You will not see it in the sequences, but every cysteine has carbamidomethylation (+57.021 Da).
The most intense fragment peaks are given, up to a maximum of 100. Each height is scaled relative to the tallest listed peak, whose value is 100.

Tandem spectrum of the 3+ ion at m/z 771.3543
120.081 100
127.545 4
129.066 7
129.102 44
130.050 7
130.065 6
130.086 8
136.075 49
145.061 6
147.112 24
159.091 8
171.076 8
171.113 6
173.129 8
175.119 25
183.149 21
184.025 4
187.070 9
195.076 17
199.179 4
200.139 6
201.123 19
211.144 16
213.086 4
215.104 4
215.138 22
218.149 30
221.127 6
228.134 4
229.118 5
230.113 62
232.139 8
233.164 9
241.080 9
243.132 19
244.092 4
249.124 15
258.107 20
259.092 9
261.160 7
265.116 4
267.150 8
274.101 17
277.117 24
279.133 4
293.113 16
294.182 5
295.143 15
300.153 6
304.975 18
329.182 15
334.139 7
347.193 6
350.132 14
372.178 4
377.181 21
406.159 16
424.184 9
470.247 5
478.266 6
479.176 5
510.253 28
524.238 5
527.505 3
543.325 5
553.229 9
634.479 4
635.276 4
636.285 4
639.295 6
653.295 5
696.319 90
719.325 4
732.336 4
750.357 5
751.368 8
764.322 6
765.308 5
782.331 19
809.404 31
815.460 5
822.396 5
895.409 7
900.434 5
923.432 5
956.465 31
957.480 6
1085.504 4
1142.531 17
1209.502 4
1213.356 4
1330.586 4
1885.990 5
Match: TQFFEEISTSGEFIGEYEAK
Posterior probability: 99%
Other contenders: nothing close
Mods: none
Formula: C105H150N22O37
Calculated monoisotopic mass: 2311.0532 Da
Protein: Structural maintenance of chromosomes protein 1B (Smc1b, Q920F6)
Position in protein: 152-171
Taxon: Mus musculus
Neutral mass: 2311.041 Da
Interpreted peaks: 120.081 = imm F, 129.102 = y1-18, 130.086 = y1-17, 136.075 = imm Y, 145.061 = int. SG, 147.112 = y1, 171.113 = int. IG, 187.070 = int. GE, 200.139 = y2-18, 201.123 = y2-17, 213.086 = b2-17, 215.138 = int. EI-28, 218.149 = y2, 230.113 = b2, 233.164 = int. FI-28, 241.080 = int. EE-18, 243.132 = int. EI, 249.124 = int. FE-28, 259.092 = int. EE, 261.160 = int. FI, 265.116 = int. EY-28, 267.150 = int. FF-28, 274.101 = int. SGE, 277.117 = int. FE, 293.113 = int. EY, 295.143 = int. FF, 300.153 = int. IGE, 329.182 = y3-18, 334.139 = int. GEF, 347.193 = y3, 350.132 = int. GEY, 372.178 = int. EEI, 377.181 = b3, 406.159 = int. FEE, 424.184 = int. FFE, 479.176 = int. GEYE, 510.253 = y4, 553.229 = int. FFEE, 635.276 = b5-18, 639.295 = y5, 653.295 = b5, 696.319 = y6, 764.322 = b6-18, 765.308 = b6-17, 782.331 = b6, 809.404 = y7, 895.409 = b7, 956.465 = y8, 1085.504 = y9, 1142.531 = y10

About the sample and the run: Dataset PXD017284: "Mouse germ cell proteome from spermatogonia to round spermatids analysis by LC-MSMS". The biological material was derived from Mus musculus. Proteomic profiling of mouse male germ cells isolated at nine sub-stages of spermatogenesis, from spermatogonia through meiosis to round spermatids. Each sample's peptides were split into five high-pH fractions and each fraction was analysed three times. Sample conditions: material: male germ cells; fraction: fraction 1. Protease used: trypsin. Run on Q Exactive HF, fragmented with HCD.